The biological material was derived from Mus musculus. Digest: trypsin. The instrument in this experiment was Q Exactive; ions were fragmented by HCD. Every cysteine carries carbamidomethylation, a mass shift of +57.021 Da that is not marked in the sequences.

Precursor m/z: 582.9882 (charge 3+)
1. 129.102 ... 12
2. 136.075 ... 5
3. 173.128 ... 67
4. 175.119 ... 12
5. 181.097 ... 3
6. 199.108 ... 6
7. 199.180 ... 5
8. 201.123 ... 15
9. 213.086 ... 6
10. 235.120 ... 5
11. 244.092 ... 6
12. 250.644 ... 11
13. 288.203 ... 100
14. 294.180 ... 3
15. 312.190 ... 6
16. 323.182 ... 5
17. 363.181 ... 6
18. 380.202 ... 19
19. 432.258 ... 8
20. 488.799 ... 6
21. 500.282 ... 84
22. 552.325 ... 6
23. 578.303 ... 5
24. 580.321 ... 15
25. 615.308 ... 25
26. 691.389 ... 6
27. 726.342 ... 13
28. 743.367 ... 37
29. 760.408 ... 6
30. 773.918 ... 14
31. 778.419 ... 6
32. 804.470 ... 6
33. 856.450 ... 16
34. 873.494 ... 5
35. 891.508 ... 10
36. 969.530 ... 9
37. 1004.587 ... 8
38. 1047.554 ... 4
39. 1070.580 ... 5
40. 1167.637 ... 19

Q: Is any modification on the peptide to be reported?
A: Yes, as follows: a diglycine remnant of ubiquitin on K3.

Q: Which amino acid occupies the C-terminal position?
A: Arginine, R.

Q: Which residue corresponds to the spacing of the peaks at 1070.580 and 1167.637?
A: A difference of 97.057 is observed; it matches proline (P), residue mass 97.053.

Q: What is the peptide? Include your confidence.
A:
  TVK[+114.0429]HPTLLQDPDLR - confident, 99%

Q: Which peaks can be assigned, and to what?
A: a2+ at 173.128, y1+ at 175.119, internal-PT-H2O at 181.097, internal-PT at 199.108, b2+ at 201.123, internal-DP at 213.086, internal-HP at 235.120, internal-QD at 244.092, y4++ at 250.644, y2+ at 288.203, internal-PTL-H2O at 294.180, internal-PTL at 312.190, y6-H2O++ at 363.181, internal-K[+114.0429]H at 380.202, y4+ at 500.282, a4+ at 552.325, internal-K[+114.0429]HPT at 578.303, b4+ at 580.321, y5+ at 615.308, y6-NH3+ at 726.342, y6+ at 743.367, b6-H2O+ at 760.408, y12++ at 773.918, b6+ at 778.419, y7+ at 856.450, b7-H2O+ at 873.494, b7+ at 891.508, y8+ at 969.530, b8+ at 1004.587, y9+ at 1070.580, y10+ at 1167.637

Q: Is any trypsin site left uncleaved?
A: No missed sites.

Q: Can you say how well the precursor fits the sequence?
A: Using the theoretical m/z of 582.9881, one obtains an error of +0.2 ppm.